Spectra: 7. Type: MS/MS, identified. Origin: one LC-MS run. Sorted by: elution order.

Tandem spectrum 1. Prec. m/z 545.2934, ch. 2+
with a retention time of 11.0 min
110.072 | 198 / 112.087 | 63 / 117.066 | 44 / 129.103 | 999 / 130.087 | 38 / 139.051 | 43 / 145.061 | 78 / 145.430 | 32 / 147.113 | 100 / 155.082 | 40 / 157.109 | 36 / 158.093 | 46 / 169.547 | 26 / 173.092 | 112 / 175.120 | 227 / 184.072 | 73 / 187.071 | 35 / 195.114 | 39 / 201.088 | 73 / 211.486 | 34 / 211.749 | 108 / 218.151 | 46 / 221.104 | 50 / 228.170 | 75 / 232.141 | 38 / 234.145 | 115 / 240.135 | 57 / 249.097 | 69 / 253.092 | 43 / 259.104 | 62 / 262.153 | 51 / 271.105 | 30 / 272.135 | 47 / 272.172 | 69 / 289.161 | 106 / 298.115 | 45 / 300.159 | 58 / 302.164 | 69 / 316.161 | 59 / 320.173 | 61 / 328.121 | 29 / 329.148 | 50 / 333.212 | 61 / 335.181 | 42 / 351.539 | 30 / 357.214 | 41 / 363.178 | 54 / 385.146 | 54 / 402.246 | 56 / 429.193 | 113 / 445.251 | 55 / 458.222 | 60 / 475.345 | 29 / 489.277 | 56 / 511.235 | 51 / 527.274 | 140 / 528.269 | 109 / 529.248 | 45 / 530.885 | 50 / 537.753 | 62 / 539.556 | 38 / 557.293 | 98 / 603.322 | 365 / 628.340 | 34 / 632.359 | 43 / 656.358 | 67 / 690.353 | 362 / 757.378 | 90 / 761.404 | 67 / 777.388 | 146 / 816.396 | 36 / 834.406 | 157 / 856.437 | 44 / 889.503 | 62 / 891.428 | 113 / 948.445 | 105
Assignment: AEKEVAEVKS (confidence 90%)
Assigned peaks:
ion	m/z
a2+	173.092
b2+	201.088
y2+	234.145
y3+	333.212
y8++	445.251
b4+	458.222
b5+	557.293
b6+	628.340
y6+	632.359
b7+	757.378
y7+	761.404
b8+	856.437
y8+	889.503

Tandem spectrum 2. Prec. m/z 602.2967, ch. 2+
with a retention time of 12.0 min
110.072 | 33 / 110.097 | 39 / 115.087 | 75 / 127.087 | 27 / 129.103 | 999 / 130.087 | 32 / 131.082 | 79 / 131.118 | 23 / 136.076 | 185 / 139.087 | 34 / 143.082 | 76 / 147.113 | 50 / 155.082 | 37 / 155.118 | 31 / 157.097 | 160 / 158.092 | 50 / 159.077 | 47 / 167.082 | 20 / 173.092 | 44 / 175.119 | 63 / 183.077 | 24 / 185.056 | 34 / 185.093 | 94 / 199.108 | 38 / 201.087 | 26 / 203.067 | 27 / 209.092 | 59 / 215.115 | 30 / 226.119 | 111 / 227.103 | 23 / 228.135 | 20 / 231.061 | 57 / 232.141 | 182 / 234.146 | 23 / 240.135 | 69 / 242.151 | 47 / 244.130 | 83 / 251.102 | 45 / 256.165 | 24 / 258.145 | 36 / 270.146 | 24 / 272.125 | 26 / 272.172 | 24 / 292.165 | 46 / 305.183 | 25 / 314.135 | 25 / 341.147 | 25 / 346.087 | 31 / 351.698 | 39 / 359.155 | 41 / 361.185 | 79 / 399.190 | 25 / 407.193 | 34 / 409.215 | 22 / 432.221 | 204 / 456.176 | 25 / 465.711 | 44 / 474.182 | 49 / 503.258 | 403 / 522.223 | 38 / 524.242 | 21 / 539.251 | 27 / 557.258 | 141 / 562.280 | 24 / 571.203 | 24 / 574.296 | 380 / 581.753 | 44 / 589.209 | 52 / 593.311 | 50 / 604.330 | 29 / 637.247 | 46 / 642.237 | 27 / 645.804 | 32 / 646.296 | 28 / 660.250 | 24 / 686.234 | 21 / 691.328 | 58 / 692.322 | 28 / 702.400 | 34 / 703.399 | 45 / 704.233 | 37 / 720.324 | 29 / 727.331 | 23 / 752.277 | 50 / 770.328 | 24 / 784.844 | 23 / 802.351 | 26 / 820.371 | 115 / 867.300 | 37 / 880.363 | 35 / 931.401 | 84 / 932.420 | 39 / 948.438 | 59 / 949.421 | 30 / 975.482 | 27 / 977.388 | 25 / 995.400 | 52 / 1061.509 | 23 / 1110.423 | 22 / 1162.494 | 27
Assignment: AALQEEEQASK (confidence 90%)
Assigned peaks:
ion	m/z
a2+	115.087
y1-H2O+	129.103
y1-NH3+	130.087
b2+	143.082
y1+	147.113
y2+	234.146
b3+	256.165
y3+	305.183
y8-H2O++	465.711
y5+	562.280
y6+	691.328
y7-H2O+	802.351
y7+	820.371
y8-NH3+	931.401
y8+	948.438
y9+	1061.509

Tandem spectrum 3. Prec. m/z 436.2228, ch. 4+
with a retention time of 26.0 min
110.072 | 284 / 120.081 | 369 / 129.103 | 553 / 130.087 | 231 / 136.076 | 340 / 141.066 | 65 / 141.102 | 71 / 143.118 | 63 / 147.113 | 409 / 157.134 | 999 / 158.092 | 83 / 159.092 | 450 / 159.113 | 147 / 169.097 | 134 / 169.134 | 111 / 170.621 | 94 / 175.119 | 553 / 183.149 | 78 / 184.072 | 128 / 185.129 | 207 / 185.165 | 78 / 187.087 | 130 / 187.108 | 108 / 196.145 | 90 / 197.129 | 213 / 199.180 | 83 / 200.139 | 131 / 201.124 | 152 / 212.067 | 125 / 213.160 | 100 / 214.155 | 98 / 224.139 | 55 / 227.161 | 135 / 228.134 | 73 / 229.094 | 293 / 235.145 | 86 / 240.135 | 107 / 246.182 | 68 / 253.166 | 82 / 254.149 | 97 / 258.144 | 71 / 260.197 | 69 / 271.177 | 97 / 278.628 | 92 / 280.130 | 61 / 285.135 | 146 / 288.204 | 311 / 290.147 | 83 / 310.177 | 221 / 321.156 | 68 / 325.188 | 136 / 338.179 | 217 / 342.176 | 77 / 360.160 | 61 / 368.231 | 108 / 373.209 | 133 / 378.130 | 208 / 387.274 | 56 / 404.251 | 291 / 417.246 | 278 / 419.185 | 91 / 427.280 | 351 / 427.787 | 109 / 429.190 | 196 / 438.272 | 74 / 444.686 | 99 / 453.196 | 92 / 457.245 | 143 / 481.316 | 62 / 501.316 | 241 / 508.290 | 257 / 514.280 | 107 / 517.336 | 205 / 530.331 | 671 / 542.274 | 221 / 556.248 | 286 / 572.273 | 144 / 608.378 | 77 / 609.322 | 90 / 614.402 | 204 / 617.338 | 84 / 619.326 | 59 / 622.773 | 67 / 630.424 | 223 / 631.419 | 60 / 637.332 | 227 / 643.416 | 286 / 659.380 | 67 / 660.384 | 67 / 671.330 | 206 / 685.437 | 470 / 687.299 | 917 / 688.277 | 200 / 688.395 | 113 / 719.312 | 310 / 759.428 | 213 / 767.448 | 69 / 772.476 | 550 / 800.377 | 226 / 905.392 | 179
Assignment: AKAPIQDIWYHEDR (confidence 99%)
Assigned peaks:
ion	m/z
immonium H	110.072
immonium Y	136.076
y1-NH3+	158.092
immonium W	159.092
y1+	175.119
b2+	200.139
b3-H2O+	253.166
b3-NH3+	254.149
b3+	271.177
y4++	278.628
y2+	290.147
y5++	360.160
b4+	368.231
y3+	419.185
y6-NH3++	444.686
y6++	453.196
b5+	481.316
y4+	556.248
y9-NH3++	622.773
y5+	719.312
y6+	905.392

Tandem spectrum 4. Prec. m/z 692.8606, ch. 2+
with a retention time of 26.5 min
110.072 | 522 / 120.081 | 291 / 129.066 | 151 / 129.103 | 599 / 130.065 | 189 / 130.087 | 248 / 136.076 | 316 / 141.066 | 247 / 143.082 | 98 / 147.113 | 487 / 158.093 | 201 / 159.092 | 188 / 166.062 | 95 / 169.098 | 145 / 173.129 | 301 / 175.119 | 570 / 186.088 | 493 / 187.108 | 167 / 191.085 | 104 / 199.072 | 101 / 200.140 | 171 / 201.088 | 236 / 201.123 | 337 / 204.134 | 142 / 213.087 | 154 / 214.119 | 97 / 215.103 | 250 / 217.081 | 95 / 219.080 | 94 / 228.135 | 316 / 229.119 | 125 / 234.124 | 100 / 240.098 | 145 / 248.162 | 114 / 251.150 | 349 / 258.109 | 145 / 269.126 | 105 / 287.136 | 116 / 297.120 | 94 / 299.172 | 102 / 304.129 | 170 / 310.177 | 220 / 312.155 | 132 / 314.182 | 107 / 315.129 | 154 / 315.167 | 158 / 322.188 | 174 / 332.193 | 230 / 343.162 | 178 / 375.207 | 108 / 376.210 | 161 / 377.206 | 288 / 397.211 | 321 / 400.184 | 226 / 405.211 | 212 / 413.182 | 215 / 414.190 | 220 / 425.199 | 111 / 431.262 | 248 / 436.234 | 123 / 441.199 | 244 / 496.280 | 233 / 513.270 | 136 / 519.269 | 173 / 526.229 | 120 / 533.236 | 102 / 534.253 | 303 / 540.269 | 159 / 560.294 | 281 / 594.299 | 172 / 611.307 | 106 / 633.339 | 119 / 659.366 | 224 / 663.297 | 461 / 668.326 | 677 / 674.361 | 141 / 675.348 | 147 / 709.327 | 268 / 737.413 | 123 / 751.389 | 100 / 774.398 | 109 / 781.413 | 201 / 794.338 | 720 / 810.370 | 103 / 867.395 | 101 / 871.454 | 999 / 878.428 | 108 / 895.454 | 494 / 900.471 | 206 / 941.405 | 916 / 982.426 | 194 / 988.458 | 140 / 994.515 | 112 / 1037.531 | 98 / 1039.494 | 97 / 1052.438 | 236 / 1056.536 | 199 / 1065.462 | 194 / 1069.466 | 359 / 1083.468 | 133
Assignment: VDINAPDVEVQGK isolated at M+1 (confidence 90%)
Assigned peaks:
ion	m/z
y1-H2O+	129.103
y1-NH3+	130.087
y1+	147.113
a2+	187.108
y2+	204.134
b2+	215.103
b3-H2O+	310.177
y3-H2O+	314.182
y3-NH3+	315.167
y3+	332.193
b4-NH3+	425.199
y4+	431.262
y8++	436.234
b5+	513.270
y6+	659.366
y7+	774.398
y8+	871.454
y10+	1056.536
Probably co-isolated: GGAEQFMEETER (2+), giving y1+ 175.119, b3+ 186.088, b4+ 315.129, y3+ 405.211, y4+ 534.253, y5+ 663.297, y6+ 794.338, y7+ 941.405, y8+ 1069.466

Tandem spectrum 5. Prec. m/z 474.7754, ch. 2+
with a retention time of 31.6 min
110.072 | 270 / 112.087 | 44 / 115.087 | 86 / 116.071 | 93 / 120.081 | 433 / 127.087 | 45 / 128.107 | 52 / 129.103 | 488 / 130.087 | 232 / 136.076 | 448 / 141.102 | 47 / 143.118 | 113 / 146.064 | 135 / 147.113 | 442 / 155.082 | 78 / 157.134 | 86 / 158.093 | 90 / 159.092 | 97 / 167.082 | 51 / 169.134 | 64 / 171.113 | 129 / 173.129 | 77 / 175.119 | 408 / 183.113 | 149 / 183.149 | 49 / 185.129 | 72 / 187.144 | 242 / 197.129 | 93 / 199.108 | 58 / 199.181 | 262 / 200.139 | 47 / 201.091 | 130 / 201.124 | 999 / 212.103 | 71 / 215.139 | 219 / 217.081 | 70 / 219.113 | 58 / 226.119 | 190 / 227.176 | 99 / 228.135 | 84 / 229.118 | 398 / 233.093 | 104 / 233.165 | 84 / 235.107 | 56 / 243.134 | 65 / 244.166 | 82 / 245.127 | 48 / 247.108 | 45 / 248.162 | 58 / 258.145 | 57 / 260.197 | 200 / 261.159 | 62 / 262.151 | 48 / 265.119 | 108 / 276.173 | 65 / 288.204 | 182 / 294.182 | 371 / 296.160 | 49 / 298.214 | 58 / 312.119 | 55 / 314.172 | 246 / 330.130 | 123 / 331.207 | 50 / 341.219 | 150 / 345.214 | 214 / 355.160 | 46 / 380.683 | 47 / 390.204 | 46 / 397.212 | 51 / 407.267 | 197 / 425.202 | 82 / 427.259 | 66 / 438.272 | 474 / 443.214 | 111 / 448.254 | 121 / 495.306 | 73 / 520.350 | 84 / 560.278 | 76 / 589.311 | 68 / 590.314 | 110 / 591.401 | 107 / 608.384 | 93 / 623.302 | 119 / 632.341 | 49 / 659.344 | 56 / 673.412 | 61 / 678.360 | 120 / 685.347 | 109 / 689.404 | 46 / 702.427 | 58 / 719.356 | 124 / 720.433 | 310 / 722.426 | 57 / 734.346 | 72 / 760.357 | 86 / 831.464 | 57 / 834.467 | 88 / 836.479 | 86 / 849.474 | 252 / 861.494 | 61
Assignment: VEEALLFK (confidence 99%)
Assigned peaks:
ion	m/z
immonium F	120.081
y1-H2O+	129.103
y1-NH3+	130.087
y1+	147.113
a2+	201.124
b2+	229.118
y2-H2O+	276.173
y2+	294.182
int. EAL-H2O	296.160
int. ALL	298.214
int. EEA-H2O	312.119
int. EAL	314.172
int. EEA	330.130
y3+	407.267
int. EALL	427.259
int. EEAL	443.214
y4+	520.350
y6-H2O+	702.427
y6+	720.433
y7-H2O+	831.464
y7+	849.474

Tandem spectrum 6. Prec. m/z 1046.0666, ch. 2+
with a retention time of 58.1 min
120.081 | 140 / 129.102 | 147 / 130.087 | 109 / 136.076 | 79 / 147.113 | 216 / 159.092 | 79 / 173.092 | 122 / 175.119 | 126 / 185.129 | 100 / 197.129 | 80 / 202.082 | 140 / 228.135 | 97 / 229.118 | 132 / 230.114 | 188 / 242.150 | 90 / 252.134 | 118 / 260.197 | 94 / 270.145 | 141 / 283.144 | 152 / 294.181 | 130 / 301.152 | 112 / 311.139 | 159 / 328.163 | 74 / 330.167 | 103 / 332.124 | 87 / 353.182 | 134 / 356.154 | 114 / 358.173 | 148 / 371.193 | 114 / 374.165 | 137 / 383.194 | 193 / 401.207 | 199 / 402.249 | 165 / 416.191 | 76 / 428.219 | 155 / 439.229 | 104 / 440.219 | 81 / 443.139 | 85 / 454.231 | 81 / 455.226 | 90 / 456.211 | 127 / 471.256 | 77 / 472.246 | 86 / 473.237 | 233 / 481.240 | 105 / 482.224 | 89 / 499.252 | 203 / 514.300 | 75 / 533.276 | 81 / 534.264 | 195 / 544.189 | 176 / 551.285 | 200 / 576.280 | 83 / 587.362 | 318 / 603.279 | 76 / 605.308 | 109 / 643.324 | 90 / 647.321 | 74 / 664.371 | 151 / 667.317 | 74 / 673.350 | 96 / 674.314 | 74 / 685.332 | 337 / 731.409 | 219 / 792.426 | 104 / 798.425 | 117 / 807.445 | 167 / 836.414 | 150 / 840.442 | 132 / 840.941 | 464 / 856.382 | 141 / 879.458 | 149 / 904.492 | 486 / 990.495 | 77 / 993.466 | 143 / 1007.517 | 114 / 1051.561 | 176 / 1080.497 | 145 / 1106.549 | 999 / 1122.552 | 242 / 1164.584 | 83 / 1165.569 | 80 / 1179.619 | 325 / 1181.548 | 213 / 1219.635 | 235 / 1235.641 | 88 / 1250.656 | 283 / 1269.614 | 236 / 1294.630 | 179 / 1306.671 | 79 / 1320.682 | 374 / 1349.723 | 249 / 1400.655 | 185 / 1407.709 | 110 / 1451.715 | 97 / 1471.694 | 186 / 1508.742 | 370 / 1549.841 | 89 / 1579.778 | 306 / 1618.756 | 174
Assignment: TQQLASIVAGAFPPSAIYTR (confidence 99%)
Assigned peaks:
ion	m/z
immonium F	120.081
immonium Y	136.076
y1+	175.119
b2+	230.114
b3+	358.173
y3+	439.229
b4-NH3+	454.231
b4+	471.256
y7+	807.445
y8+	904.492
y9+	1051.561
y11+	1179.619
y12+	1250.656
y13+	1349.723
y15+	1549.841
Probably co-isolated: ALSEIAGMTLPYDTLDQVR (2+), giving b2+ 185.129, b4+ 401.207, y3+ 402.249, y6+ 731.409, y9+ 1106.549, y10+ 1219.635, y11+ 1320.682, y12+ 1451.715, y13+ 1508.742, y14+ 1579.778

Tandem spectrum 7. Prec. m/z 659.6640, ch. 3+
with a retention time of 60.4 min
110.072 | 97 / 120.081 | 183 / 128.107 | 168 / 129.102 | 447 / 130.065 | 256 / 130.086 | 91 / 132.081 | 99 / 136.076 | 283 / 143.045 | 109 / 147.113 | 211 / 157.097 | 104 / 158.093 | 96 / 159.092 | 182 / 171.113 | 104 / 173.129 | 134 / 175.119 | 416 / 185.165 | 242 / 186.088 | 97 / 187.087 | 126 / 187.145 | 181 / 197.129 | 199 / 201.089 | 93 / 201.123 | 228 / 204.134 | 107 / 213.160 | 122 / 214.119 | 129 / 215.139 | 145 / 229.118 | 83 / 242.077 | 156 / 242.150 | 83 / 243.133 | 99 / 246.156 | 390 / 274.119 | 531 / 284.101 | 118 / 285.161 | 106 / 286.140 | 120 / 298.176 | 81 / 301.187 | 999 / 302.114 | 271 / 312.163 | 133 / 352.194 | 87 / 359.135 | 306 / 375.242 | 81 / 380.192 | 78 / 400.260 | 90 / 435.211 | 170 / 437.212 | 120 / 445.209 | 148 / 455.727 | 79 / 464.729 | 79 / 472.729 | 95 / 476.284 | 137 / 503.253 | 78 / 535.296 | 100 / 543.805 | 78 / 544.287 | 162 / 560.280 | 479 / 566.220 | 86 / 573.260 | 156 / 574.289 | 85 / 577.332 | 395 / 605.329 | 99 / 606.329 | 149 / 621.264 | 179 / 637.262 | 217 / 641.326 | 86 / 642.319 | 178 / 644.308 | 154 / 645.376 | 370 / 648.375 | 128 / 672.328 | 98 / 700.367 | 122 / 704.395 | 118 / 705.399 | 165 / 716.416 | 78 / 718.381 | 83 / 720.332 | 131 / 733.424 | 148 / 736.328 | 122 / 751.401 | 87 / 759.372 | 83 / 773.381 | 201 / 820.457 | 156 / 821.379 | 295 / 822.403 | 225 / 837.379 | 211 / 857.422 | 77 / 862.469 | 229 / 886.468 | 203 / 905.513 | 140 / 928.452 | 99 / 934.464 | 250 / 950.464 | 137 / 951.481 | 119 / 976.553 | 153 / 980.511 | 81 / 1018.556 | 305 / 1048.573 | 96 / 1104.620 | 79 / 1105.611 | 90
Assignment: QMAEIAVNAVLTVADM(+15.99)ER (confidence 90%)
Assigned peaks:
ion	m/z
y1-NH3+	158.093
y1+	175.119
y4+	566.220
b5+	573.260
y5+	637.262
b6+	644.308
y6-CH4SO+	672.328
y6+	736.328
y7-CH4SO+	773.381
y7+	837.379
b8+	857.422
y8-CH4SO+	886.468
b9+	928.452
y8+	950.464
Probably co-isolated: DWGVDVFTVPGK (2+), giving y1+ 147.113, y2+ 204.134, y3+ 301.187, b2+ 302.114, b3+ 359.135, y6+ 648.375, y8+ 862.469, y10+ 1018.556

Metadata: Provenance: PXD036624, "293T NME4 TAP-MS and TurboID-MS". Sample source (organism): Homo sapiens. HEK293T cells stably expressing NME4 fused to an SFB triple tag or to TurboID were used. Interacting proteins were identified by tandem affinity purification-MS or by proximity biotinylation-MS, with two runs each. Conditions of this sample: strain: HEK293T; material: cells; treatment: bait: NME4. Proteolysis: trypsin. Data were collected with HCD fragmentation on Q Exactive HF.